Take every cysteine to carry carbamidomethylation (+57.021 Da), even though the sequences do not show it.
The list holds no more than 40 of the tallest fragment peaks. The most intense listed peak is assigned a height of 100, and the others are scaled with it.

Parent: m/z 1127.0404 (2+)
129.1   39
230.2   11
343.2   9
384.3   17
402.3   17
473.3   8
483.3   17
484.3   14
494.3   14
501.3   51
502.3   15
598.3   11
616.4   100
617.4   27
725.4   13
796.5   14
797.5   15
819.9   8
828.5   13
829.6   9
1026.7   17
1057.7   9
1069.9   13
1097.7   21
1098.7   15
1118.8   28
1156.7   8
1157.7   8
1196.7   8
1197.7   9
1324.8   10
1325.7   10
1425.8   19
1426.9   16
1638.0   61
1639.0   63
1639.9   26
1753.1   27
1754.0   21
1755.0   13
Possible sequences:
1. N[Deamidated]GTKVDPDTGAVATEACASFLK	strong
Molecular formula: C95H153N25O36S | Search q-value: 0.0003 | Protein: Uncharacterized protein (TGME49_206480, A0A125YZ97) | Protein positions: 179-200 | Species: Toxoplasma gondii
Annotation: 129.1 is y1-H2O, 384.3 is b4-H2O, 402.3 is b4, 473.3 is a5, 483.3 is b5-H2O, 494.3 is y4, 501.3 is b5, 502.3 is b5 13C, 598.3 is b6-H2O, 616.4 is b6, 617.4 is b6 13C, 725.4 is y6, 796.5 is y7, 828.5 is b8, 1026.7 is y9, 1057.7 is b11, 1069.9 is y21++, 1097.7 is y10, 1098.7 is y10 13C, 1156.7 is b12, 1196.7 is y11, 1324.8 is y13, 1325.7 is y13 13C, 1425.8 is y14, 1426.9 is y14 13C, 1638.0 is y16, 1639.0 is y16 13C, 1753.1 is y17, 1754.0 is y17 13C

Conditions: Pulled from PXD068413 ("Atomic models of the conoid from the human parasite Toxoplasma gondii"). The material is from Toxoplasma gondii. Isolated conoid preparation run on 12% Bis-Tris SDS-PAGE, lanes cut into three sections and pooled, in-gel trypsin digestion; 2 h gradient on C18 CSH nanocolumn, Orbitrap Eclipse OT-IT-HCD. Protease: trypsin. Instrument | Orbitrap Eclipse. The fragment scans are low resolution (about ±0.5 m/z).